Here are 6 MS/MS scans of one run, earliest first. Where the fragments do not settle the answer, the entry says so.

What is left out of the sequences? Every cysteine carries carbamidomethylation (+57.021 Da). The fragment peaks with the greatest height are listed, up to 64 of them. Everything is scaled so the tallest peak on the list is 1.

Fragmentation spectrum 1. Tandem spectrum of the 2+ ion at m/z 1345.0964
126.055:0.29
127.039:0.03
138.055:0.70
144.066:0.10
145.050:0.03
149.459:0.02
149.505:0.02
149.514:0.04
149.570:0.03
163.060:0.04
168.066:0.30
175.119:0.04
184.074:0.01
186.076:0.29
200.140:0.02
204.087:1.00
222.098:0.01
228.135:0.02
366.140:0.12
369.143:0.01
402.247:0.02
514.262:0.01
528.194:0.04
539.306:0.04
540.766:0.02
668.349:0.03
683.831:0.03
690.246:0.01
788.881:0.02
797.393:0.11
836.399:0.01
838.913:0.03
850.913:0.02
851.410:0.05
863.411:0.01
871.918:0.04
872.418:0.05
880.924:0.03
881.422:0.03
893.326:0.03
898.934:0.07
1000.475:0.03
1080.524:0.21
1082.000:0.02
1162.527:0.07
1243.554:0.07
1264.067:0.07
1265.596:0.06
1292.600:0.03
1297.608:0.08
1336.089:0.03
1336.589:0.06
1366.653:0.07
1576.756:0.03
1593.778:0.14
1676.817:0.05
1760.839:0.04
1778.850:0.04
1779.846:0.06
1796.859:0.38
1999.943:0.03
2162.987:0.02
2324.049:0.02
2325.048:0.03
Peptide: N(+1095.40)ITGQPWEEHQVR - strong
Precursor error: +4.5 ppm | Intensity explained: 74% | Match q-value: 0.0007 | Observed mass: 2688.178 Da
Peak identities: 204.087 -> HexNAc, 138.055 -> HexNAc fragment, 1796.859 -> Y1, 168.066 -> HexNAc-2H2O, 186.076 -> HexNAc-H2O, 1080.524 -> y8, 1593.778 -> Y0, 366.140 -> HexHexNAc, 797.393 -> b7, 144.066 -> HexNAc fragment, 1243.554 -> Y5^2, 1162.527 -> Y4^2, 1366.653 -> y11, 898.934 -> Y1^2, 1265.596 -> y10, 175.119 -> y1, 528.194 -> Hex2HexNAc, 539.306 -> y4, 668.349 -> y5, 1000.475 -> Y2^2, 683.831 -> y11^2, 2325.048 -> Y4 isotope, 1999.943 -> Y2, 228.135 -> b2, 200.140 -> a2, 2324.049 -> Y4, 402.247 -> y3, 540.766 -> y8^2, 514.262 -> b5

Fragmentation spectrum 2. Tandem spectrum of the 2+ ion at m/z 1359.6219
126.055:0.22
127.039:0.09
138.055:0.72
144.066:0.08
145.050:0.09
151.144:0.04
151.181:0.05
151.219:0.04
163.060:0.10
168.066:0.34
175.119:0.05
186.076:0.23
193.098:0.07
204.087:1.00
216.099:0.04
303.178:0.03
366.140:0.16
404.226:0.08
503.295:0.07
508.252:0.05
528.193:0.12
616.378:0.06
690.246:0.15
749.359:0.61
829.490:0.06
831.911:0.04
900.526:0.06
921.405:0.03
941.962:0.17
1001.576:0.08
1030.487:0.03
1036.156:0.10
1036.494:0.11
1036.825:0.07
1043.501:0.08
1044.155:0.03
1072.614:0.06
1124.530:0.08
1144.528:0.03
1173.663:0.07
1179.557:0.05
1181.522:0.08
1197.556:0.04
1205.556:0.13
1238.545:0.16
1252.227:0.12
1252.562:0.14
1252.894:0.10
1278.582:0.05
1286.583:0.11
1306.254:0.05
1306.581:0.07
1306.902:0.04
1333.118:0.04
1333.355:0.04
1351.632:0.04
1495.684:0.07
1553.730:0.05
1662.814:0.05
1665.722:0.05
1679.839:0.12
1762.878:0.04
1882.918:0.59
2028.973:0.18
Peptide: unassigned
Observed mass: 2717.229 Da

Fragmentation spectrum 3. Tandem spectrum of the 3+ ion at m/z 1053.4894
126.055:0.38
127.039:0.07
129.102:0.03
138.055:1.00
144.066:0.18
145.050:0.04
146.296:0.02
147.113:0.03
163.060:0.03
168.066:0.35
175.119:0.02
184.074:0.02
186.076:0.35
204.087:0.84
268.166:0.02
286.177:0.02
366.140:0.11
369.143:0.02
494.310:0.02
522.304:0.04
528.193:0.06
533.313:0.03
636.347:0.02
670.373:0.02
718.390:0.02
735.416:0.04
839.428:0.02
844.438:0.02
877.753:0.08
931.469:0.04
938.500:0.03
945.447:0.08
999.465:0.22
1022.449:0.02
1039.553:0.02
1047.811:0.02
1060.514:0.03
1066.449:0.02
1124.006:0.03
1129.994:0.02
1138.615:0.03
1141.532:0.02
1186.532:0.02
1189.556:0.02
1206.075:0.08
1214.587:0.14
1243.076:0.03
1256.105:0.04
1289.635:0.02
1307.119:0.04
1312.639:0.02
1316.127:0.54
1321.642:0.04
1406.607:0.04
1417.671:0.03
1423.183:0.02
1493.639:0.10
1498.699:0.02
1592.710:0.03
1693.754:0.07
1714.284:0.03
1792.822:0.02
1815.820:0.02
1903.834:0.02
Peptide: LATVHNVTVSGCEESSSHCILK carrying about 730 Da of N-glycan of unsettled composition - strong
Observed mass: 3157.446 Da
Peak identities: 138.055 -> HexNAc fragment, 204.087 -> HexNAc, 1316.127 -> Y1^2, 168.066 -> HexNAc-2H2O, 186.076 -> HexNAc-H2O, 999.465 -> Y3^3, 144.066 -> HexNAc fragment, 1214.587 -> Y0^2, 366.140 -> HexHexNAc, 1493.639 -> y13, 945.447 -> Y2^3, 877.753 -> Y1^3, 1693.754 -> y15, 528.193 -> Hex2HexNAc, 931.469 -> y8, 1406.607 -> y12, 522.304 -> b5, 735.416 -> b7, 147.113 -> y1, 129.102 -> y1-H2O, 1417.671 -> Y2^2, 533.313 -> y4, 1060.514 -> y9, 1592.710 -> y14, 1498.699 -> Y3^2, 844.438 -> y7, 1792.822 -> y16, 636.347 -> b6, 1189.556 -> y10, 286.177 -> b3, 494.310 -> a5, 718.390 -> b7-NH3, 1141.532 -> b21^2, 268.166 -> b3-H2O, 670.373 -> y5

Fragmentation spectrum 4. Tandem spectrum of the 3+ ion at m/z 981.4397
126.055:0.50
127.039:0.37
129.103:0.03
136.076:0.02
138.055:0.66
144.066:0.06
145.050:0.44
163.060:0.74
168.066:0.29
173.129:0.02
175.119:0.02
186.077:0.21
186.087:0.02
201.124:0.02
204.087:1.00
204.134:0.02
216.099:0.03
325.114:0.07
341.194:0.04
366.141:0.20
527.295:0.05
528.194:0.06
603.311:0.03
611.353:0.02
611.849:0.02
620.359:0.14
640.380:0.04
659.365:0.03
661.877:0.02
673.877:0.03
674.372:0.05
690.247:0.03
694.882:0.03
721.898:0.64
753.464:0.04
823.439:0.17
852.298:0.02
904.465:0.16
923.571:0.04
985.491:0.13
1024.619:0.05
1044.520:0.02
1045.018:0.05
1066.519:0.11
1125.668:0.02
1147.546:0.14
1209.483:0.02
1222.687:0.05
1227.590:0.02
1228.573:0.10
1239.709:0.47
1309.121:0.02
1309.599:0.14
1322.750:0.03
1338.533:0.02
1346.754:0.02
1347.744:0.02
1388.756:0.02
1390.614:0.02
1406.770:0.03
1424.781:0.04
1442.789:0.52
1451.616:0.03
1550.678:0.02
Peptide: N(+1702.58)TTGLLLSVHGK - strong
Precursor error: +6.0 ppm | Intensity explained: 62% | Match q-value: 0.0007 | Observed mass: 2941.297 Da
Peak identities: 204.087 -> HexNAc, 138.055 -> HexNAc fragment, 721.898 -> Y1^2, 1442.789 -> Y1, 1239.709 -> Y0, 168.066 -> HexNAc-2H2O, 186.077 -> HexNAc-H2O, 366.141 -> HexHexNAc, 823.439 -> Y2^2, 904.465 -> Y3^2, 620.359 -> Y0^2, 985.491 -> Y4^2, 1066.519 -> Y5^2, 528.194 -> Hex2HexNAc, 144.066 -> HexNAc fragment, 1024.619 -> y10, 527.295 -> y5, 923.571 -> y9, 753.464 -> y7, 341.194 -> y3, 640.380 -> y6, 603.311 -> Y3^3, 129.103 -> y1-H2O, 216.099 -> b2, 204.134 -> y2, 201.124 -> internal LS, 1125.668 -> y11, 173.129 -> internal LS-CO

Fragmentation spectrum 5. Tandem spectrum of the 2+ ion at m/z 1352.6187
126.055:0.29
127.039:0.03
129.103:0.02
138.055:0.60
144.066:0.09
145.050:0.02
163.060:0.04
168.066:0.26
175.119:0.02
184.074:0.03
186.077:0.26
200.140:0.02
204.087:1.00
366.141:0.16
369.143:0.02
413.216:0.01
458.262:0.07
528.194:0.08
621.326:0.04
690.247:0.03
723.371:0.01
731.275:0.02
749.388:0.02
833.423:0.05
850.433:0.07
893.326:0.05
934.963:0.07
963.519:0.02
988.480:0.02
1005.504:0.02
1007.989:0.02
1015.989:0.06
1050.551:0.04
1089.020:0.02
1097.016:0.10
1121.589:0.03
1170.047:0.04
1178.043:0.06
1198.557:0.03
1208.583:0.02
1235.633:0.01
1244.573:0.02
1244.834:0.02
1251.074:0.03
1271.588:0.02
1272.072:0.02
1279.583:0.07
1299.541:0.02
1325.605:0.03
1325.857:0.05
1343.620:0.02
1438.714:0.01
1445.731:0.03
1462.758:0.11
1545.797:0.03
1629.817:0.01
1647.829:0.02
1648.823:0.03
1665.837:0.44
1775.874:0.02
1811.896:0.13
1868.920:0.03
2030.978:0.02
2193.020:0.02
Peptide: NLNASITQYPVDK, glycosylated (about 1241 Da of glycan, composition uncertain) - strong
Observed mass: 2703.223 Da
Peak identities: 204.087 -> HexNAc, 138.055 -> HexNAc fragment, 1665.837 -> Y1, 168.066 -> HexNAc-2H2O, 186.077 -> HexNAc-H2O, 366.141 -> HexHexNAc, 1811.896 -> Y1+Fuc, 1462.758 -> Y0, 1097.016 -> Y4^2, 144.066 -> HexNAc fragment, 528.194 -> Hex2HexNAc, 850.433 -> y7, 458.262 -> y4, 934.963 -> Y2^2, 1015.989 -> Y3^2, 1178.043 -> Y5^2, 833.423 -> Y1^2, 621.326 -> y5, 1050.551 -> y9, 1868.920 -> Y2, 1121.589 -> y10, 988.480 -> b9-NH3, 1005.504 -> b9, 2193.020 -> Y4, 200.140 -> a2, 2030.978 -> Y3, 963.519 -> y8, 129.103 -> y1-H2O, 1007.989 -> Y2+Fuc^2, 749.388 -> y6, 1235.633 -> y11, 413.216 -> b4

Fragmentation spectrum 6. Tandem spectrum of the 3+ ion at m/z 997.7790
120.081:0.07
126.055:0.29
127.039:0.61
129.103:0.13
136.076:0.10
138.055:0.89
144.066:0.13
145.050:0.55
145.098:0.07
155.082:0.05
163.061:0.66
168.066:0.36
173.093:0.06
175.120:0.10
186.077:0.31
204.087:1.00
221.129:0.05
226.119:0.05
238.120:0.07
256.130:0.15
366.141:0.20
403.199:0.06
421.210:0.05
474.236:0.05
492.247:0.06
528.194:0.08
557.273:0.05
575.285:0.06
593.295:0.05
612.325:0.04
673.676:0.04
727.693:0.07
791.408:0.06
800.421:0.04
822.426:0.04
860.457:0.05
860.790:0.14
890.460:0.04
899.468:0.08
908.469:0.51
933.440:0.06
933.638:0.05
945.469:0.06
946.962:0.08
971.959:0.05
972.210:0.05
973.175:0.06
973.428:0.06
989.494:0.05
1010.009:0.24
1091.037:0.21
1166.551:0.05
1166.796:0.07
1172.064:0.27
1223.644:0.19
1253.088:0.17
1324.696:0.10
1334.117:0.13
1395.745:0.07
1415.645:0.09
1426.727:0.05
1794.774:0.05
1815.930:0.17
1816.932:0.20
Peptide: ATTFATPDAIVHVN(+1378.48)R - strong
Precursor error: +0.9 ppm | Intensity explained: 58% | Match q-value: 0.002 | Observed mass: 2990.315 Da
Peak identities: 204.087 -> HexNAc, 138.055 -> HexNAc fragment, 908.469 -> Y1^2, 168.066 -> HexNAc-2H2O, 186.077 -> HexNAc-H2O, 1172.064 -> Y4^2, 1010.009 -> Y2^2, 1091.037 -> Y3^2, 366.141 -> HexHexNAc, 1816.932 -> Y1 isotope, 1253.088 -> Y5^2, 1815.930 -> Y1, 256.130 -> b3-H2O, 144.066 -> HexNAc fragment, 175.120 -> y1, 1324.696 -> b13, 528.194 -> Hex2HexNAc, 145.098 -> a2, 120.081 -> imm F, 727.693 -> Y3^3, 173.093 -> b2, 403.199 -> b4-H2O, 492.247 -> b5, 575.285 -> b6-H2O, 155.082 -> b2-H2O, 593.295 -> b6, 421.210 -> b4, 989.494 -> b10, 474.236 -> b5-H2O, 673.676 -> Y2^3

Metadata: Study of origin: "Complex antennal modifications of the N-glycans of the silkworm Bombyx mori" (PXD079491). The sample comes from Bombyx mori. Conditions of this sample: extract: HILIC glycopeptide enrichment, trypsin in-solution digest. Peptides were generated by digestion with trypsin. Peptides were fragmented with HCD and the spectra were recorded on Q Exactive HF.